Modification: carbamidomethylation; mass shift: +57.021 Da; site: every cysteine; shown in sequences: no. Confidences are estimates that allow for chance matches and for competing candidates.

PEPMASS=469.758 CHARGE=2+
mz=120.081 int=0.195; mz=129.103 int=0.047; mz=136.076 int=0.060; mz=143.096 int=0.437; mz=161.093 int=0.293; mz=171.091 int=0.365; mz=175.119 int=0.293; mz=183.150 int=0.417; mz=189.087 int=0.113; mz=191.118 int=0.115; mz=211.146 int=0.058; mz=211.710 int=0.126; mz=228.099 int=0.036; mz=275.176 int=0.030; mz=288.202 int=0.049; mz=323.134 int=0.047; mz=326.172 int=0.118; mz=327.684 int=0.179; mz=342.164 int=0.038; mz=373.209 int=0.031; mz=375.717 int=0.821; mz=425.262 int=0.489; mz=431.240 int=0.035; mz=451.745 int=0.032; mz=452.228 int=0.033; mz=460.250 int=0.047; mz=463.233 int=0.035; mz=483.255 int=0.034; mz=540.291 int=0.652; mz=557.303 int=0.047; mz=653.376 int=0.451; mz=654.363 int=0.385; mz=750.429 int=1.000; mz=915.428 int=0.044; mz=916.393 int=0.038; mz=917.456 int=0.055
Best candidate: STPLDHIR, 0.99
PTMs: none; Formula: C40H67N13O13; Calculated mass: 937.4981 Da; Bond coverage: 6 of 7; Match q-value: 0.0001; Species: Brucella abortus
Labelled peaks: a2 at 161.09, y1 at 175.12, internal PL-CO at 183.15, b2 at 189.09, internal PL at 211.15, y2 at 288.20, internal PLD at 326.17, y6 2+ at 375.72, y3 at 425.26, internal PLDH at 463.23, y4 at 540.29, y5 at 653.38, y6 at 750.43

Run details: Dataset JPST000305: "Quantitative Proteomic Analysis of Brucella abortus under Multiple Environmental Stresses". The specimen is from Brucella abortus. Experimental condition: strain: 104-M; material: cells. Protease used: trypsin. The data come from Q Exactive.